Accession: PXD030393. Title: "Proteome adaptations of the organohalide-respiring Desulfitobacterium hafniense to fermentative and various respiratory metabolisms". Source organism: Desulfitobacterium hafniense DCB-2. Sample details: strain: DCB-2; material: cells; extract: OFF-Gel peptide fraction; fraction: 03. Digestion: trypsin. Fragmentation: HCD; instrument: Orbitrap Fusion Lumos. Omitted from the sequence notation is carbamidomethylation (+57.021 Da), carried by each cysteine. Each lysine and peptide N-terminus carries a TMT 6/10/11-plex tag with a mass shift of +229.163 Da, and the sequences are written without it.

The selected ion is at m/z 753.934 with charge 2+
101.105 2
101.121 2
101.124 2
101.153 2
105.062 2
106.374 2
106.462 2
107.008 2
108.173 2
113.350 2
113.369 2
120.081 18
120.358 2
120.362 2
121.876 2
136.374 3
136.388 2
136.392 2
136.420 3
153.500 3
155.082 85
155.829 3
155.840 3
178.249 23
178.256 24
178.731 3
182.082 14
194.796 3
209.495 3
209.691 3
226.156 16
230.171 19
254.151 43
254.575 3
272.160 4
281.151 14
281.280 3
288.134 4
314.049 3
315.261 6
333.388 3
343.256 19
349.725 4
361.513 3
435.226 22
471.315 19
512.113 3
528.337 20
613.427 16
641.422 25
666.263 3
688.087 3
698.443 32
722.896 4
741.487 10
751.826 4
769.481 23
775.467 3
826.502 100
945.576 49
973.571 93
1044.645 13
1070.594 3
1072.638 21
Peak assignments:
y1 +Y	182.08
y2 +V	281.15
y4 +PG	435.23
b1 +I	343.26
b2 +Q	471.32
b3 +G	528.34
b4 +I	641.42
b5 +G	698.44
b6 +A	769.48
b7 +G	826.50
b8 +F	973.57
b9 +V	1072.64
a1	315.26
a4	613.43
a6	741.49
a8	945.58
a9	1044.65
internal PG	155.08
internal VPG	254.15
F immonium	120.08
intact tag	230.17
Suggested sequence: IQGIGAGFVPGVY
Chance of being right: 99%
Modified residues: only the fixed ones
Chemical formula: C69[13C]4H112N15[15N]O18
Bond coverage: 11 of 12
Source protein: cysteine synthase (Dhaf_1149, B8G0Z3)
Position in protein: 223-235
Organism: Desulfitobacterium hafniense
Observed mass: 1505.853 Da
Cleavage: one end was not made by the enzyme
Order not fixed by the main ion series: P10-G11